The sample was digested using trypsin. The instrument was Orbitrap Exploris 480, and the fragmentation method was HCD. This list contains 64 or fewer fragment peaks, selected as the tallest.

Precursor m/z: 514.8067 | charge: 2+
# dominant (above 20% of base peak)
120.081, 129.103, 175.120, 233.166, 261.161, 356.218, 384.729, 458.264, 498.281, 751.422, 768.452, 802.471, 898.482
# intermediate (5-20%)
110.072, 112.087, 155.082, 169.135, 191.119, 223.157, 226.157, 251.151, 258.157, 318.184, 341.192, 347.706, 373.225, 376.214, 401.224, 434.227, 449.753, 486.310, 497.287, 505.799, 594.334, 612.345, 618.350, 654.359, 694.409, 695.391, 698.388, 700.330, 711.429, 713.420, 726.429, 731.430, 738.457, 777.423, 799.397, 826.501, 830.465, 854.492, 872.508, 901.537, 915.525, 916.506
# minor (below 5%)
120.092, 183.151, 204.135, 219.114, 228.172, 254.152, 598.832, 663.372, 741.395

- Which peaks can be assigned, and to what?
  175.120 is y1, 258.157 is y4²⁺, 711.429 is y6, 356.218 is y6²⁺, 768.452 is y7, 384.729 is y7²⁺, 915.525 is y8, 458.264 is y8²⁺, 261.161 is b2, 318.184 is b3, 698.388 is b7, 854.492 is b8, 401.224 is y3-NH3, 498.281 is y4-NH3, 694.409 is y6-NH3, 347.706 is y6-NH3²⁺, 751.422 is y7-NH3, 376.214 is y7-NH3²⁺, 449.753 is y8-NH3²⁺, 233.166 is a2, 826.501 is a8, 505.799 is precursor-H2O²⁺, 155.082 is GP internal, 254.152 is GPV internal, 341.192 is PSR internal, 112.087 is R-NH3 immonium, 120.081 is F immonium

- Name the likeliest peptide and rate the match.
  * IFGPVPSRR (confidence 99%)
Likely also present: KVALALTEGK [z=2] - 204.135 is y2, 228.172 is b2, 434.227 is y4, 618.350 is y6, 731.430 is y7, 802.471 is y8, 901.537 is y9